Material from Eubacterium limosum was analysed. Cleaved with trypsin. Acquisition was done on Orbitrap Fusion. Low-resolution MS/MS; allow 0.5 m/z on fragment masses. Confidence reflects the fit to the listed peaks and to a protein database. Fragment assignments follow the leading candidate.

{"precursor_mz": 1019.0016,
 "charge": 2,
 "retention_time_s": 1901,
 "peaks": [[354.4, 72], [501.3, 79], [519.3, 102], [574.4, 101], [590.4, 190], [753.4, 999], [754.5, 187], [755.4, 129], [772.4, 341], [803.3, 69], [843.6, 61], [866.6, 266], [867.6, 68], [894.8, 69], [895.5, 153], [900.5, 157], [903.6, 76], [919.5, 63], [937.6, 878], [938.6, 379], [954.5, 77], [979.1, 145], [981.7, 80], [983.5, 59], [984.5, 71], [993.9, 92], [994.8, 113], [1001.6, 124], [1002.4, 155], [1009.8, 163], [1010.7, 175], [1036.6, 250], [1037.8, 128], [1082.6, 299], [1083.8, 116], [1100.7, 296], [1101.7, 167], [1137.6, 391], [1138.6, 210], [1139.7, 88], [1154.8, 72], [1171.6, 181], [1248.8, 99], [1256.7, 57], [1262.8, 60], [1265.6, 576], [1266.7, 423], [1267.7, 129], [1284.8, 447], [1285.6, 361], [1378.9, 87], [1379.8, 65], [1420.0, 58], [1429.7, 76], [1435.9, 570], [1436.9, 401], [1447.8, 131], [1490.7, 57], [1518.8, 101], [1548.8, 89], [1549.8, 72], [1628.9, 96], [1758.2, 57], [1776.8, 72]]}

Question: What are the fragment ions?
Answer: 501.3 is y4-18 | 519.3 is y4 | 574.4 is a5 | 590.4 is y5 | 753.4 is y6 | 772.4 is b7 | 866.6 is y7 | 867.6 is y7 iso1 | 894.8 is y16-18^2+ | 900.5 is b8 | 903.6 is y16^2+ | 919.5 is y8-18 | 937.6 is y8 | 938.6 is y8 iso1 | 984.5 is b9-17 | 1001.6 is b9 | 1009.8 is p-18^2+ | 1036.6 is y9 | 1082.6 is b10-18 | 1083.8 is b10-18 iso1 | 1100.7 is b10 | 1101.7 is b10 iso1 | 1137.6 is y10 | 1138.6 is y10 iso1 | 1171.6 is b11 | 1248.8 is y11-17 | 1256.7 is a12 | 1265.6 is y11 | 1266.7 is y11 iso1 | 1284.8 is b12 | 1285.6 is b12 iso1 | 1378.9 is y12 | 1379.8 is y12 iso1 | 1429.7 is b13-18 | 1435.9 is y13 | 1436.9 is y13 iso1 | 1447.8 is b13 | 1490.7 is a14 | 1518.8 is b14 | 1548.8 is y14 | 1549.8 is y14 iso1 | 1628.9 is b15-18

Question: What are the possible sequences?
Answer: AC(cam)QELGIQTVAIYAQEDK
Reliability: 99%

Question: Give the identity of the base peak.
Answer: The signal at m/z 753.4 is annotated y6: the last 6 residues (YAQEDK), charge 1+.

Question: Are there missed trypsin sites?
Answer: Zero.

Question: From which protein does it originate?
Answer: Pyruvate carboxylase (PTZ04_14255, A0ABT5UR63), residues 22 to 39 (other genes whose proteins hold it: 2).